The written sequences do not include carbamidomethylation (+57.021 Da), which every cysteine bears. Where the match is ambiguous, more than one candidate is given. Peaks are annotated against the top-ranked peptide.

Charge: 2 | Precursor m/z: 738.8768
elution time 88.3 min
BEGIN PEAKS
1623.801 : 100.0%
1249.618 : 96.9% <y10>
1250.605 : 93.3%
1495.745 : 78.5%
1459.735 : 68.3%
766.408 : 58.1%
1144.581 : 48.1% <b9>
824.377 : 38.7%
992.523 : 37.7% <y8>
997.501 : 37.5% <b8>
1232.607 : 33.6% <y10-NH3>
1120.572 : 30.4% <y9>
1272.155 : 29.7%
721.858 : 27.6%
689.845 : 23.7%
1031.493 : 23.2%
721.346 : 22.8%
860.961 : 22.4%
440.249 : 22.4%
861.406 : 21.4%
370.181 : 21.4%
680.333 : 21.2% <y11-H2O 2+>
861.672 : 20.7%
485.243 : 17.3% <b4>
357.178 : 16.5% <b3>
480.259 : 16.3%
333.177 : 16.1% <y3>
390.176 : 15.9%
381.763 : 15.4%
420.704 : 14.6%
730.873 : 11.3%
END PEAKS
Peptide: VQEQENRIFNSL
Probability correct: 90%
Close rivals: -
Monoisotopic mass: 1475.7369 Da
Explained intensity: 32%
Backbone bonds with an ion: 5 of 11
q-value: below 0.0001
Measured neutral mass: 1475.739 Da

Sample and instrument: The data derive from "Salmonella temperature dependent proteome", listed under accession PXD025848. Taxon: Salmonella enterica subsp. enterica serovar Typhimurium str. 14028S. Experimental condition: strain: 14028s (NCTC 12023); genotype: wild type; material: whole cell lysate; treatment: growth temperature 20 °C; medium: LB medium. The proteins underwent trypsin digestion. Which instrument? Q Exactive.